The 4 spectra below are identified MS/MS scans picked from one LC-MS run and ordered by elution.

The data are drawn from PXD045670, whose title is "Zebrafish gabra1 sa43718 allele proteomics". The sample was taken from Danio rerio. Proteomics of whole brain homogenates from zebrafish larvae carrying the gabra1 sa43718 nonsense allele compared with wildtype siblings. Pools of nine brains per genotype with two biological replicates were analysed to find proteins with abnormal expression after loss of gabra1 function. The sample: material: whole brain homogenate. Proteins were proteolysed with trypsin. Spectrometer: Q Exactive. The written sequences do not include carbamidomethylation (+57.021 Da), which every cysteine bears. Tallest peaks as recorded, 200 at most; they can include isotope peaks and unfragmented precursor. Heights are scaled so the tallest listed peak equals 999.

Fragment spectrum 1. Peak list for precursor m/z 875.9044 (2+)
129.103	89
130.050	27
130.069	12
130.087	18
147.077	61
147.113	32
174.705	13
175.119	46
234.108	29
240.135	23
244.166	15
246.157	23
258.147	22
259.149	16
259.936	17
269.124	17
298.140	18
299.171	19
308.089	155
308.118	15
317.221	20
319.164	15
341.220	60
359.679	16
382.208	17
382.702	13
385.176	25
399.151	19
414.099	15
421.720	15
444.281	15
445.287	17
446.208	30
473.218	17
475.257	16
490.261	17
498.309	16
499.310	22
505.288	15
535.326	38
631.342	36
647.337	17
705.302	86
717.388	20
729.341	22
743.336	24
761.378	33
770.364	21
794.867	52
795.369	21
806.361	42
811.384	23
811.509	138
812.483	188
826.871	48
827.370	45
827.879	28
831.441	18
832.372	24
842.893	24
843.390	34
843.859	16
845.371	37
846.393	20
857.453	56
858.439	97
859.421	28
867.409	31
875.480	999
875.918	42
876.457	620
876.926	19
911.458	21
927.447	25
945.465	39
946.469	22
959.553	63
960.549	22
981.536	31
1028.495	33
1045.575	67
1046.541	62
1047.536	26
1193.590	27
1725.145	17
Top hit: KEEEQTSITPTADSSQ
Confidence: good, 90%
Elemental formula: C70H115N19O33
Explained peaks: y1-NH3 = 130.050, y1 = 147.077, y2 = 234.108, b2-H2O = 240.135, b2 = 258.147, y7 = 705.302, y8 = 806.361, b7 = 832.372, precursor-NH3 2+ = 867.409, b8-H2O = 927.447, b8 = 945.465, b8 isotope = 946.469, b9-H2O = 1028.495

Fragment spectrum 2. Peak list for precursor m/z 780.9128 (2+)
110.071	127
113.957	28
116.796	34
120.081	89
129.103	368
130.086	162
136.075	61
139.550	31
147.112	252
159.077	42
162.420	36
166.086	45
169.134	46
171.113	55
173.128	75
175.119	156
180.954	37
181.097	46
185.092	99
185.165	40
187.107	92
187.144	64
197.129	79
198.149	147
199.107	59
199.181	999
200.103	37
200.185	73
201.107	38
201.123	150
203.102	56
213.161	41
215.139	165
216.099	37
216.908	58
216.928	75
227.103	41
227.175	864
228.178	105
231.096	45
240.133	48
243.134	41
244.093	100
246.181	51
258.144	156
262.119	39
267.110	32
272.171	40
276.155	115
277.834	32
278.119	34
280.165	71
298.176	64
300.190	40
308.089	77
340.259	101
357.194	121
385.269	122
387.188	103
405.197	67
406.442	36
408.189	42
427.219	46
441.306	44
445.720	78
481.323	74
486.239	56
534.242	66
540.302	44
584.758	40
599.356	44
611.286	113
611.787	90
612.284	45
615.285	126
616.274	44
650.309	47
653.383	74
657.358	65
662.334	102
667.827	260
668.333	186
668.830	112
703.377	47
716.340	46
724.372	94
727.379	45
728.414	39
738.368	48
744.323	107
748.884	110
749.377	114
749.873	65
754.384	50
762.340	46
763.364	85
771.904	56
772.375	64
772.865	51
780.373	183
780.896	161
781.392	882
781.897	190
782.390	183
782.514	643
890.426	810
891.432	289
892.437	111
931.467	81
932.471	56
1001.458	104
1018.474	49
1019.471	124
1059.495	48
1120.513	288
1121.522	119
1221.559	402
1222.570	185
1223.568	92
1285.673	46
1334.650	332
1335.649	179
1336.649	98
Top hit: IILTTEPMKEEEK
Confidence: firm, 99%
Elemental formula: C68H117N15O24S
Explained peaks: y1-H2O = 129.103, y1-NH3 = 130.086, y1 = 147.112, internal TT-H2O = 185.092, internal LT-CO = 187.144, internal LT-H2O = 197.129, internal EP-CO = 199.107, a2 = 199.181, a2 isotope = 200.185, internal TT = 203.102, internal LT = 215.139, internal EP = 227.103, b2 = 227.175, b2 isotope = 228.178, internal TE = 231.096, y2-H2O = 258.144, y2 = 276.155, b3 = 340.259, internal PMK = 357.194, y3-H2O = 387.188, y3 = 405.197, b4 = 441.306, y7 2+ = 445.720, internal EPMK = 486.239, y4 = 534.242, y10 2+ = 611.286, y10 2+ isotope = 611.787, y10 2+ 2nd isotope = 612.284, b6-H2O = 653.383, y5 = 662.334, y11 2+ = 667.827, y11 2+ isotope = 668.333, y11 2+ 2nd isotope = 668.830, y12 2+ = 724.372, internal PMKEEE = 744.323, precursor-H2O 2+ = 771.904, y7 = 890.426, y7 isotope = 891.432, y7 2nd isotope = 892.437, y8-H2O = 1001.458, y8 = 1019.471, y9 = 1120.513, y9 isotope = 1121.522, y10 = 1221.559, y10 isotope = 1222.570, y10 2nd isotope = 1223.568, b11 = 1285.673, y11 = 1334.650, y11 isotope = 1335.649, y11 2nd isotope = 1336.649

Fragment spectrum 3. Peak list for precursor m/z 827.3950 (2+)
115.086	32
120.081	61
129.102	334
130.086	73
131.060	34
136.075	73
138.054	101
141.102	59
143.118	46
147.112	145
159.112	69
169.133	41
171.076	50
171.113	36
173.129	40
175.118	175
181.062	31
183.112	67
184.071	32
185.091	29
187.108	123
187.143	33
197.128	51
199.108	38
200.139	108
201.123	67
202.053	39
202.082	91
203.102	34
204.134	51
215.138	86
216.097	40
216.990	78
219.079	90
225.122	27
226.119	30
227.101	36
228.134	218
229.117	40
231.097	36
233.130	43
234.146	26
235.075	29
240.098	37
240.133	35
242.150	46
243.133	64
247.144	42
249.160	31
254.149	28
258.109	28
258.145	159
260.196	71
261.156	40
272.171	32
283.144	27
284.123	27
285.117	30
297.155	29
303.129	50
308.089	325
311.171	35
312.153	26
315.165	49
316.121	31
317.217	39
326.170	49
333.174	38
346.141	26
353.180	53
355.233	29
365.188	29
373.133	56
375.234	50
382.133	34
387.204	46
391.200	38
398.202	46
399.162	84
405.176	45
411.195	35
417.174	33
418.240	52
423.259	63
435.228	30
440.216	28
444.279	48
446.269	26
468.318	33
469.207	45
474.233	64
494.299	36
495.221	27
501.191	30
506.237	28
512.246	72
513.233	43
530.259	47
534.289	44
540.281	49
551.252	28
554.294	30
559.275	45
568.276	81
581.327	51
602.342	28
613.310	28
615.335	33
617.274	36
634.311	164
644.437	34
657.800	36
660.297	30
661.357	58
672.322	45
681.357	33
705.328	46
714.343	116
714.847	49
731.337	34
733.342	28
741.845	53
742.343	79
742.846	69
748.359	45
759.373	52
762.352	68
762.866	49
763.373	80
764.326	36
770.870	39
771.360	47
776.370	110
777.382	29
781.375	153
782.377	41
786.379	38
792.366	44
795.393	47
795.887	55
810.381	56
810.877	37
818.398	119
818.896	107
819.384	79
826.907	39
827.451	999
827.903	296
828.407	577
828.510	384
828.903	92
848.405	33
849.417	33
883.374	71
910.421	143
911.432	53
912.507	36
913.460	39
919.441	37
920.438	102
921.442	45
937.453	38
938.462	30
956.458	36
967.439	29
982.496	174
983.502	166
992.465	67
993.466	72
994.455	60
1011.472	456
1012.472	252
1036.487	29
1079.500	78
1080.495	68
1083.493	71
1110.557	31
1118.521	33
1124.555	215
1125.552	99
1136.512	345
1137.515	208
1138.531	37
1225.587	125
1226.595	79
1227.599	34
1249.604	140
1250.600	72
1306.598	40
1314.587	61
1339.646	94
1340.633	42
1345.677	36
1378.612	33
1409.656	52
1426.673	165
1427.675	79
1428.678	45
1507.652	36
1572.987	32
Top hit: SVAM[+15.9949]LGSSEDNTALSR
Confidence: firm, 99%
Elemental formula: C65H112N20O28S
Explained peaks: a2 = 159.112, y1 = 175.118, b2 = 187.108, b3-H2O = 240.133, b3 = 258.145, y3 = 375.234, b4 = 405.176, y4 = 446.269, y6 = 661.357, b8-H2O = 731.337, y7-NH3 = 759.373, precursor-CH4SO 2+ = 795.393, precursor-H2O 2+ = 818.398, precursor-H2O 2+ isotope = 818.896, y9 = 992.465, y9 isotope = 993.466, y10 = 1079.500, y10 isotope = 1080.495, y11-H2O = 1118.521, y11 = 1136.512, y11 isotope = 1137.515, y12 = 1249.604, y12 isotope = 1250.600, y13-H2O = 1378.612
Probable second peptide in the scan: INSNTITEFSERDK, charge 2, m/z 827.41; its peaks: y1 = 147.112, b2 = 228.134, b3 = 315.165, y3 = 418.240, b5 = 530.259, y5 = 634.311, y7 = 910.421, y8 = 1011.472, y9 = 1124.555, y11 = 1339.646, y12 = 1426.673

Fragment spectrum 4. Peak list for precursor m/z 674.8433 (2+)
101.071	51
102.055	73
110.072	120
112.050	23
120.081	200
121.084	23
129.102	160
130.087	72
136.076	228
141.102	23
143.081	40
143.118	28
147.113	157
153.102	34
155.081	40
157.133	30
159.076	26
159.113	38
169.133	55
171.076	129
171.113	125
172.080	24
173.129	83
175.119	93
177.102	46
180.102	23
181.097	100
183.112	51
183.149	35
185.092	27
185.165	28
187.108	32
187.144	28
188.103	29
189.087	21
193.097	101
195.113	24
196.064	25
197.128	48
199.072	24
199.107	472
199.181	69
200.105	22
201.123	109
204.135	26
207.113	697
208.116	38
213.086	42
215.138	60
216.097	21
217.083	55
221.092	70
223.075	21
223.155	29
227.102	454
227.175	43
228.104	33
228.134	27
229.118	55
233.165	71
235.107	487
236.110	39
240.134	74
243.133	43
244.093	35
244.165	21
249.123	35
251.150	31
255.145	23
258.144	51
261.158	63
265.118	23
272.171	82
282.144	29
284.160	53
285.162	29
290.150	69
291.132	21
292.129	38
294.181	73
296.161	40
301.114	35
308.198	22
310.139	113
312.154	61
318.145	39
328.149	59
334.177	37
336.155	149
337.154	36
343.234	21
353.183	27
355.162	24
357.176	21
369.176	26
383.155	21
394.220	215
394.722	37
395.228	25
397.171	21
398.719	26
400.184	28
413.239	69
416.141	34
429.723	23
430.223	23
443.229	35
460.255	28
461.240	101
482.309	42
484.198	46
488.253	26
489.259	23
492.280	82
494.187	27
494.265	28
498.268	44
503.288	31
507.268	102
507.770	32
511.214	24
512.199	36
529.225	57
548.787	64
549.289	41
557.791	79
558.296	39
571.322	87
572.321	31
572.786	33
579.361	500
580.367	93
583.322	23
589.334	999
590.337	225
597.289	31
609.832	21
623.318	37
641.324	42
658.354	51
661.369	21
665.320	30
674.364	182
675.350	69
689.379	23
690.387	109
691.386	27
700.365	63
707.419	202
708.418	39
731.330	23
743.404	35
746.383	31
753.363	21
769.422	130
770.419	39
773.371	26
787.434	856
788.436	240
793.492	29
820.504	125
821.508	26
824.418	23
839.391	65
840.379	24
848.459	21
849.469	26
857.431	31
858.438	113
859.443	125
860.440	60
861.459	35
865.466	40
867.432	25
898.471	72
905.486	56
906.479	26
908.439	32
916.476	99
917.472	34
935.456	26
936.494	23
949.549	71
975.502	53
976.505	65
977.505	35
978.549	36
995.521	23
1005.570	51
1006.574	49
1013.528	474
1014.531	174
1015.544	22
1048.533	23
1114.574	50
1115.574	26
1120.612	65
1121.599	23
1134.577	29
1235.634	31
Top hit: SFTPEPTPPTFK
Confidence: firm, 99%
Elemental formula: C64H93N13O19
Explained peaks: E immonium = 102.055, F immonium = 120.081, F immonium isotope = 121.084, y1-H2O = 129.102, y1-NH3 = 130.087, y1 = 147.113, internal TP-CO = 171.113, internal TP-H2O = 181.097, internal PP = 195.113, internal TP = 199.107, a2 = 207.113, a2 isotope = 208.116, internal PE = 227.102, internal PE isotope = 228.104, b2 = 235.107, b2 isotope = 236.110, internal FT = 249.123, y2 = 294.181, internal PTP = 296.161, internal TPE-H2O = 310.139, b3-H2O = 318.145, internal TPE = 328.149, b3 = 336.155, y7 2+ = 394.220, y7 2+ isotope = 394.722, internal PPTF = 443.229, y4 = 492.280, y9 2+ = 507.268, y9 2+ isotope = 507.770, y10-H2O 2+ = 548.787, y10-H2O 2+ isotope = 549.289, y10 2+ = 557.791, y10 2+ isotope = 558.296, y5-H2O = 571.322, y5-H2O isotope = 572.321, y5 = 589.334, y5 isotope = 590.337, internal PTPPTF = 641.324, y6 = 690.387, y6 isotope = 691.386, y7-H2O = 769.422, y7-H2O isotope = 770.419, y7 = 787.434, y7 isotope = 788.436, b8-H2O = 839.391, y8-H2O = 898.471, y8 = 916.476, y8 isotope = 917.472, y9-H2O = 995.521, y9 = 1013.528, y9 isotope = 1014.531, y10 = 1114.574, y10 isotope = 1115.574